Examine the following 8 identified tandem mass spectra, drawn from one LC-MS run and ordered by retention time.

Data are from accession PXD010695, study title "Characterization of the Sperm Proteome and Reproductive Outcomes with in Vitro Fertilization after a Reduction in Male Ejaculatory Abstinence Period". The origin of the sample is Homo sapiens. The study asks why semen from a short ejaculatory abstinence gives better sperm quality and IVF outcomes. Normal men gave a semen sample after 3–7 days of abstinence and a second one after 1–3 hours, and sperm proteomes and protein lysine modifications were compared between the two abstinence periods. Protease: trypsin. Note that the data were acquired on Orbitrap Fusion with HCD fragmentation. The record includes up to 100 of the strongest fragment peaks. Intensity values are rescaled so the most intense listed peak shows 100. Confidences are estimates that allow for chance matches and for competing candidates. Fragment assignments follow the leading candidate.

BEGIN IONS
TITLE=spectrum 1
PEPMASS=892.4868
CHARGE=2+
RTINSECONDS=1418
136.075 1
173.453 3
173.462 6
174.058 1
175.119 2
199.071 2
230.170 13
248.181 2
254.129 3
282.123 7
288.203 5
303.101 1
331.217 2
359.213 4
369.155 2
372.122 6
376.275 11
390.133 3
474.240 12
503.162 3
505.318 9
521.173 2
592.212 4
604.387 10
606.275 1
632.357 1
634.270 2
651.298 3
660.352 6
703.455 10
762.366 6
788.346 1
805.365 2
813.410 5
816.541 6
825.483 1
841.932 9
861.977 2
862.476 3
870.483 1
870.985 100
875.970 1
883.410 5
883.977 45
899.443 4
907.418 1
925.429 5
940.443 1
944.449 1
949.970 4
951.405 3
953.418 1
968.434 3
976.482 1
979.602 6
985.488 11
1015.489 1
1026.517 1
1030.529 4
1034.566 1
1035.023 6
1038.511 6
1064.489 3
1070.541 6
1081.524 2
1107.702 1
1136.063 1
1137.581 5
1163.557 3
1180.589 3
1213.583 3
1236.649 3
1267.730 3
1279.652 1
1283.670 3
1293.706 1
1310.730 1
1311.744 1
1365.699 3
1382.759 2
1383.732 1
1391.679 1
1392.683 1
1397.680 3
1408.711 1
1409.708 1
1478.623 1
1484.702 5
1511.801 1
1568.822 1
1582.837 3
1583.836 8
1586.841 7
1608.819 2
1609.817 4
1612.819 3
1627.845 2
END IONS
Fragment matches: 230.170 = intact tag, 376.275 = y1, 505.318 = y2, 604.387 = y3, 703.455 = y4, 816.541 = y5, 883.977 = precursor-NH3^2, 968.434 = b6, 1081.524 = b7, 1180.589 = b8, 1279.652 = b9, 1408.711 = b10, 1409.708 = b10 M+1
Suggested sequence: (+229.16)-SIEM(+15.99)M(+15.99)DIVVEK(+229.16) (95%)
Molecular formula: C71[13C]8H136N14[15N]2O25S2; Matched intensity: 25%; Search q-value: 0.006; Protein match: Potassium voltage-gated channel subfamily B member 1 (KCNB1, Q14721); Neutral mass: 1782.959 Da

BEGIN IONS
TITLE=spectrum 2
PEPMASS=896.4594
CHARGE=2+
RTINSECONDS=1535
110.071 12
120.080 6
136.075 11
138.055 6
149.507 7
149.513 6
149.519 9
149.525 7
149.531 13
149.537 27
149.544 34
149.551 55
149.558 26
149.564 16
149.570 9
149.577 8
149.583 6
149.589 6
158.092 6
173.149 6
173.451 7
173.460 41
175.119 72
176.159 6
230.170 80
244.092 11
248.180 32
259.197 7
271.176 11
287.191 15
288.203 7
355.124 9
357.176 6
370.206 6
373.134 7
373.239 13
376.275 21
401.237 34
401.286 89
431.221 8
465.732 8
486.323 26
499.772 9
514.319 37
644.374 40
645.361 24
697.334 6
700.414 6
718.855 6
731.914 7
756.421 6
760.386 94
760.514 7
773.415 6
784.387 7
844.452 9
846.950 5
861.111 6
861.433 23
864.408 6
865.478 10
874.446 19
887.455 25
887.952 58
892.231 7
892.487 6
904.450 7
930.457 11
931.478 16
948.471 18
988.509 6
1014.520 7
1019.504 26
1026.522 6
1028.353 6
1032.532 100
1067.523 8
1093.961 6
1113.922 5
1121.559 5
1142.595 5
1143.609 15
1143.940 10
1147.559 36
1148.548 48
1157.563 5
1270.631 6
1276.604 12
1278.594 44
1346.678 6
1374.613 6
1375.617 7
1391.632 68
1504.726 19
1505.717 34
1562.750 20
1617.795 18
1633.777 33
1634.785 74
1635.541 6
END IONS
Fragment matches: 158.092 = y1-NH3, 175.119 = y1, 230.170 = intact tag, 244.092 = internal QD, 259.197 = a1, 271.176 = y2-NH3, 287.191 = b1, 288.203 = y2, 355.124 = internal EQD-H2O, 357.176 = internal QDL, 373.134 = internal EQD, 373.239 = a2, 401.237 = b2, 401.286 = y3, 486.323 = a3, 514.319 = b3, 644.374 = y5, 645.361 = b4, 760.386 = b5, 773.415 = y6, 844.452 = y7, 861.433 = b6, 887.455 = precursor-H2O^2, 887.952 = precursor-NH3^2, 930.457 = b7-H2O, 931.478 = y8, 948.471 = b7, 1014.520 = y9-H2O, 1019.504 = b8, 1032.532 = y9, 1147.559 = y10, 1148.548 = b9, 1276.604 = b10, 1278.594 = y11, 1374.613 = b11-NH3, 1375.617 = b11-NH3 M+1, 1391.632 = b11, 1504.726 = b12, 1505.717 = y13, 1617.795 = b13
Suggested sequence: (+229.16)-GNLMDTSAEQDLIR (99%)
Molecular formula: C71[13C]4H127N20[15N]O27S; Matched intensity: 62%; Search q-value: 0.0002; Protein match: BBSome complex member BBS2 (BBS2, Q9BXC9); Neutral mass: 1790.904 Da

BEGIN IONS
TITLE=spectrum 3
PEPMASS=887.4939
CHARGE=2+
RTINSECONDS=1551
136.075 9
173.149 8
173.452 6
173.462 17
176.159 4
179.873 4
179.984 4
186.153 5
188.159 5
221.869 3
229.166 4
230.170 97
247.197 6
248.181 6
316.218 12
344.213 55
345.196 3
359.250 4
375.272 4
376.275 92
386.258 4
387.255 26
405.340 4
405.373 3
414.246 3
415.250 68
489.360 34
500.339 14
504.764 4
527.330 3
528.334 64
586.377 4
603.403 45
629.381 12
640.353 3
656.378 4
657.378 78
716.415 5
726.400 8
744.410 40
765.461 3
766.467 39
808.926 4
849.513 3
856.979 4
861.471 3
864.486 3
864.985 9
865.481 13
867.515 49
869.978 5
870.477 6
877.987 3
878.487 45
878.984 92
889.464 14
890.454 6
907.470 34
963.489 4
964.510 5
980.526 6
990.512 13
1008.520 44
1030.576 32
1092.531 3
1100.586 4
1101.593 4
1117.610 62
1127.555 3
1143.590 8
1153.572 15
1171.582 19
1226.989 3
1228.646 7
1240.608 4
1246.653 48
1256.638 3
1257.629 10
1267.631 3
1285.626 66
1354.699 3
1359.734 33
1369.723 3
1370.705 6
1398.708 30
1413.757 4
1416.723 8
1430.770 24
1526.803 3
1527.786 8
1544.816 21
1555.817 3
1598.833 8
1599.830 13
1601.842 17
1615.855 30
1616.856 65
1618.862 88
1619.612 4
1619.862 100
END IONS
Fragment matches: 136.075 = Imm-Y, 230.170 = intact tag, 316.218 = a1, 344.213 = b1, 359.250 = y1-NH3, 376.275 = y1, 387.255 = a2, 415.250 = b2, 489.360 = y2, 500.339 = a3, 528.334 = b3, 586.377 = y3-NH3, 603.403 = y3, 629.381 = a4, 640.353 = b4-NH3, 657.378 = b4, 716.415 = a5, 726.400 = b5-H2O, 744.410 = b5, 766.467 = y4, 867.515 = y5, 878.487 = precursor-H2O^2, 878.984 = precursor-NH3^2, 889.464 = b6-H2O, 890.454 = b6-NH3, 907.470 = b6, 980.526 = a7, 990.512 = b7-H2O, 1008.520 = b7, 1030.576 = y6, 1100.586 = y7-NH3, 1101.593 = y7-NH3 M+1, 1117.610 = y7, 1143.590 = a8, 1153.572 = b8-H2O, 1171.582 = b8, 1228.646 = y8-H2O, 1246.653 = y8, 1257.629 = a9, 1285.626 = b9, 1359.734 = y9, 1398.708 = b10, 1413.757 = y10-NH3, 1430.770 = y10
Suggested sequence: (+229.16)-NALESYTYNIK(+229.16) (99%)
Molecular formula: C75[13C]8H130N16[15N]2O24; Matched intensity: 71%; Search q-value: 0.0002; Protein match: Heat shock-related 70 kDa protein 2 (HSPA2, P54652); Neutral mass: 1772.973 Da

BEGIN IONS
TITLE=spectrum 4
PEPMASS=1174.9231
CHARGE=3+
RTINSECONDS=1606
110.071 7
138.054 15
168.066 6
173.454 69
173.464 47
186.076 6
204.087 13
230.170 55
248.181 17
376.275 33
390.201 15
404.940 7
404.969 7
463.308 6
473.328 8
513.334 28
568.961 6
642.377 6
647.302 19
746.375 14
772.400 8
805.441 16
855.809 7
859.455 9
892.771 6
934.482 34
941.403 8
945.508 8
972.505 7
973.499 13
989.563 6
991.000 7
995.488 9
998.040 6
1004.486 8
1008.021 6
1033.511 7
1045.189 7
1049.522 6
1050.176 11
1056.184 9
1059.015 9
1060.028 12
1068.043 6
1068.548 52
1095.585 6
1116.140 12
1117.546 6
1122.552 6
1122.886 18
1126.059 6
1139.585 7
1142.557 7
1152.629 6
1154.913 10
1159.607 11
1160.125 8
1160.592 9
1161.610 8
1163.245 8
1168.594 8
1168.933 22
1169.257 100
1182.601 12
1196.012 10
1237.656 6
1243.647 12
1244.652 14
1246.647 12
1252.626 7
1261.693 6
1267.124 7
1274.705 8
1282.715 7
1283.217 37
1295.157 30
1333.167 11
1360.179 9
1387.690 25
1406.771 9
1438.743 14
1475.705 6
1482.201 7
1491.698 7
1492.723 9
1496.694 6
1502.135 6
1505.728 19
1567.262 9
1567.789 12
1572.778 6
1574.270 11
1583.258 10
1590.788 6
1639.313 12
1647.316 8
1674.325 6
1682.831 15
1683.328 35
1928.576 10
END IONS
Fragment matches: 110.071 = Imm-H, 230.170 = intact tag, 376.275 = y1, 390.201 = b1, 513.334 = y2, 642.377 = y3, 647.302 = b3, 746.375 = b4, 772.400 = b10^2, 805.441 = y4, 859.455 = b5, 934.482 = y5, 945.508 = a6, 973.499 = b6, 1049.522 = y6, 1059.015 = b15^2, 1060.028 = y13-NH3^2, 1068.548 = y13^2, 1117.546 = y14-NH3^2, 1126.059 = y14^2, 1142.557 = b7-NH3, 1168.933 = precursor-H2O^3, 1169.257 = precursor-NH3^3, 1182.601 = y15^2, 1267.124 = y16-NH3^2, 1295.157 = b17^2, 1387.690 = b9, 1406.771 = y7, 1438.743 = y19^2, 1505.728 = b20^2, 1574.270 = b21^2
Suggested sequence: (+229.16)-C(+57.02)QEVINWLDRNQMAEK(+229.16)DEYEHK(+229.16) (90%)
Molecular formula: C144[13C]12H243N38[15N]3O47S2; Matched intensity: 45%; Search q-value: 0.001; Protein match: Heat shock-related 70 kDa protein 2 (HSPA2, P54652); Neutral mass: 3521.747 Da

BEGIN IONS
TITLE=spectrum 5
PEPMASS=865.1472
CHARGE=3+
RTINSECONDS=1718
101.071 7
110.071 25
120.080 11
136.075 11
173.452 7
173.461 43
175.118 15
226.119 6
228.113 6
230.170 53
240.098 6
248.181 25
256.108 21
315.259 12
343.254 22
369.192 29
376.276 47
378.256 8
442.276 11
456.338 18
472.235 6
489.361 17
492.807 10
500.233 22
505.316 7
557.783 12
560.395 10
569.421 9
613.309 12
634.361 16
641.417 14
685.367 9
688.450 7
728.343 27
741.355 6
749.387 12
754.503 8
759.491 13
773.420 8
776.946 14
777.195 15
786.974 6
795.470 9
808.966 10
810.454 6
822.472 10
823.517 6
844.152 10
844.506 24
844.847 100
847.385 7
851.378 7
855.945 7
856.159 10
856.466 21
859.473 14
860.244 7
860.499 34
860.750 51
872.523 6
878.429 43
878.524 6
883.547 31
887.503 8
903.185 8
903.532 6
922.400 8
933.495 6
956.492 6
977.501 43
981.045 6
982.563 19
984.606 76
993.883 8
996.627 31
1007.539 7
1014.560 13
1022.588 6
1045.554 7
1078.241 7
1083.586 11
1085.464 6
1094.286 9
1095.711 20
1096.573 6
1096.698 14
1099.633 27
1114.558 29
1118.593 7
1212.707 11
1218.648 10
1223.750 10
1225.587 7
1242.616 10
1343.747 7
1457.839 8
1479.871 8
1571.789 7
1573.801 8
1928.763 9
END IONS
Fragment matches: 101.071 = Imm-Q, 110.071 = Imm-H, 230.170 = intact tag, 315.259 = a1, 343.254 = b1, 376.276 = y1, 456.338 = b2, 505.316 = y2, 557.783 = y7^2, 634.361 = y3, 641.417 = b4, 741.355 = y10-NH3^2, 749.387 = y4, 754.503 = b5, 808.966 = b12^2, 855.945 = y12^2, 859.473 = precursor-NH3^3, 878.429 = y5, 883.547 = b6, 977.501 = y6, 996.627 = b7, 1114.558 = y7, 1223.750 = b9, 1225.587 = y8-NH3, 1242.616 = y8, 1479.871 = b11
Suggested sequence: (+229.16)-ILGQIELVQQQHVEDEEK(+229.16) (99%)
Molecular formula: C108[13C]8H191N27[15N]2O37; Matched intensity: 32%; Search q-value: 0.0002; Protein match: Dynein axonemal heavy chain 1 (DNAH1, Q9P2D7); Neutral mass: 2592.420 Da

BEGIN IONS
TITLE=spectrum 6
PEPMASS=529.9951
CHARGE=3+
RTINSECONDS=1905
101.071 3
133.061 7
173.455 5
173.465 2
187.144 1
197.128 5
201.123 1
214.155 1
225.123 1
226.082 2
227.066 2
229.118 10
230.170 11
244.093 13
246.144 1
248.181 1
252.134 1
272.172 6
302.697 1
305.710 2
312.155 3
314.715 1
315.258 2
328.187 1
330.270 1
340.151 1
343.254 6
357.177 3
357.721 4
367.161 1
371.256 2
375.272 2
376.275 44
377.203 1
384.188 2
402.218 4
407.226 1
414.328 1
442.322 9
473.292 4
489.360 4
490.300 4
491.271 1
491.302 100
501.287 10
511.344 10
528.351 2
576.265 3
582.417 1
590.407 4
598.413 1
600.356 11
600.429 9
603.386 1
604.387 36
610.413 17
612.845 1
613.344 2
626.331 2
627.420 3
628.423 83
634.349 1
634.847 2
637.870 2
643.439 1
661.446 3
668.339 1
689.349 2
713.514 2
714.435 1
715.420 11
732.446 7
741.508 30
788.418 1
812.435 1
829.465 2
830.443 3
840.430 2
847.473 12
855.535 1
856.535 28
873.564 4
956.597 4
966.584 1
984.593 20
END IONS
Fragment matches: 101.071 = Imm-Q, 201.123 = internal ID-CO, 229.118 = internal ID, 230.170 = intact tag, 244.093 = internal DQ, 302.697 = y3^2, 315.258 = a1, 328.187 = internal VID, 343.254 = b1, 357.177 = internal IDQ, 357.721 = y4-H2O^2, 376.275 = y1, 414.328 = a2, 442.322 = b2, 473.292 = y2-H2O, 491.302 = y2, 511.344 = b3-H2O, 600.429 = a4, 604.387 = y3, 610.413 = b4-H2O, 628.423 = b4, 713.514 = a5, 714.435 = y4-H2O, 715.420 = y4-NH3, 732.446 = y4, 741.508 = b5, 829.465 = y5-H2O, 830.443 = y5-NH3, 847.473 = y5, 856.535 = b6, 956.597 = a7, 966.584 = b7-H2O, 984.593 = b7
Suggested sequence: (+229.16)-LVSVIDQIDK(+229.16) (99%)
Molecular formula: C66[13C]8H128N14[15N]2O21; Matched intensity: 79%; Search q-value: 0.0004; Protein match: Radial spoke head protein 9 homolog (RSPH9, Q9H1X1); Neutral mass: 1586.963 Da

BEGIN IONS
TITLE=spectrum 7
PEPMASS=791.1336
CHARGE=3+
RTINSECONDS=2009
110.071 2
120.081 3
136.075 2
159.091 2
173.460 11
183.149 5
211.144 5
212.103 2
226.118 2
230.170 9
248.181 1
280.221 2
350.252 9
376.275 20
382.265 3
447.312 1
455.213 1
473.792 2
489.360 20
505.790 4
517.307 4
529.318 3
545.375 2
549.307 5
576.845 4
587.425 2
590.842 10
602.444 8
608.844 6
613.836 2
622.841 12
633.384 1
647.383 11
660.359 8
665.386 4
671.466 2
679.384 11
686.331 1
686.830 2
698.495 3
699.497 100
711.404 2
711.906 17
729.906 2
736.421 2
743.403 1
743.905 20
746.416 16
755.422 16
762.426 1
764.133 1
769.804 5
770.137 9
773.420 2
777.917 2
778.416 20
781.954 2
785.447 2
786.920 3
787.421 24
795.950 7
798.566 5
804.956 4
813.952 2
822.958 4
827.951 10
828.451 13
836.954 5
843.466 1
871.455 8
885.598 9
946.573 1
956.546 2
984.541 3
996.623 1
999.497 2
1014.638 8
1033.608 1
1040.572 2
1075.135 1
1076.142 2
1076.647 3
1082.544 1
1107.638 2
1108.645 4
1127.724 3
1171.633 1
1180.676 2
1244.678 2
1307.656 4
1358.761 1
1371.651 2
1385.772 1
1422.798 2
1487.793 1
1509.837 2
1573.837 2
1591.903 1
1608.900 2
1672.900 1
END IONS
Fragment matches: 120.081 = Imm-F, 183.149 = internal PL-CO, 211.144 = internal PL, 230.170 = intact tag, 350.252 = y4^2, 376.275 = y1, 489.360 = y2, 505.790 = b4^2, 549.307 = b5^2, 587.425 = b1, 602.444 = y3, 613.836 = b6-H2O^2, 622.841 = b6^2, 679.384 = b7^2, 699.497 = y4, 743.905 = b8^2, 769.804 = precursor-CH4SO^3, 770.137 = precursor-CH4SO^3 M+1, 778.416 = b9-H2O^2, 787.421 = b9^2, 798.566 = y5, 827.951 = b10-H2O^2, 828.451 = b10-H2O^2 M+1, 836.954 = b10^2, 885.598 = y6, 946.573 = b4-CH4SO, 996.623 = y7-H2O, 1014.638 = y7, 1033.608 = b5-CH4SO, 1127.724 = y8, 1180.676 = b6-CH4SO, 1244.678 = b6, 1422.798 = b8-CH4SO, 1509.837 = b9-CH4SO, 1573.837 = b9, 1608.900 = b10-CH4SO, 1672.900 = b10
Suggested sequence: (+229.16)-K(+229.16)M(+15.99)FESFIESVPLLK(+229.16) (99%)
Molecular formula: C103[13C]12H186N19[15N]3O28S; Matched intensity: 62%; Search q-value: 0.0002; Protein match: cAMP-dependent protein kinase type II-alpha regulatory subunit (PRKAR2A, P13861); Neutral mass: 2370.379 Da

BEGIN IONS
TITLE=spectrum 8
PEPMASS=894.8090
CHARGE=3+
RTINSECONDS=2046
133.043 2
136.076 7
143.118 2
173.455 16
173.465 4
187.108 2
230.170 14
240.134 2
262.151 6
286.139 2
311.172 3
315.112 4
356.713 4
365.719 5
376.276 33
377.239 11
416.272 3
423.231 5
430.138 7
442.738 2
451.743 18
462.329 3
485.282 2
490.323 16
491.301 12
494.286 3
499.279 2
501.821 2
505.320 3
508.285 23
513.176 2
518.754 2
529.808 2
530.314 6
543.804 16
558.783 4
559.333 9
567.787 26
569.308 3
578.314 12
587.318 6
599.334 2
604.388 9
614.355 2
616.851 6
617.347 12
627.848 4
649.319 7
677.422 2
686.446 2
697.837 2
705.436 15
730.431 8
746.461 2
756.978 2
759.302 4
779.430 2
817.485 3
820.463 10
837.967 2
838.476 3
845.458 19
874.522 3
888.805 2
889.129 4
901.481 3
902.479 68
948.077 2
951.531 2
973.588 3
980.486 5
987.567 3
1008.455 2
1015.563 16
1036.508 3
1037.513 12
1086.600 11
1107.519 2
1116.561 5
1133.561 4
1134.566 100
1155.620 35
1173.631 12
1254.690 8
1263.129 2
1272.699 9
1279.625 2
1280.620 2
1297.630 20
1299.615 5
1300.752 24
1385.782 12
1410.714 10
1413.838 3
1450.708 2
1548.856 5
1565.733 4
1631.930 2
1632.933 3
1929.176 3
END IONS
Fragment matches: 133.043 = Imm-C(cam), 136.076 = Imm-Y, 187.108 = internal SV, 230.170 = intact tag, 286.139 = internal LDG, 315.112 = internal PGC(+57.02), 376.276 = y1, 416.272 = b2, 430.138 = internal PGC(+57.02)D, 491.301 = y2, 530.314 = b3, 558.783 = y8-H2O^2, 567.787 = y8^2, 599.334 = b4-H2O, 604.388 = y3, 617.347 = b4, 649.319 = y9^2, 705.436 = y4, 730.431 = b5, 820.463 = y5, 845.458 = b6, 888.805 = precursor-H2O^3, 889.129 = precursor-NH3^3, 902.479 = b7, 980.486 = y6, 987.567 = a8, 1015.563 = b8, 1037.513 = y7, 1086.600 = b9, 1116.561 = y8-H2O, 1134.566 = y8, 1155.620 = b10-H2O, 1173.631 = b10, 1254.690 = b11-H2O, 1272.699 = b11, 1279.625 = y9-H2O, 1280.620 = y9-H2O M+1, 1297.630 = y9, 1385.782 = b12, 1410.714 = y10, 1548.856 = b13
Suggested sequence: (+229.16)-SVNSLDGLASVLYPGC(+57.02)DTLDK(+229.16) (99%)
Molecular formula: C111[13C]8H194N26[15N]2O39S; Matched intensity: 65%; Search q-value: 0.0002; Protein match: Fatty acid CoA ligase Acsl3 (ACSL3, O95573); Neutral mass: 2681.405 Da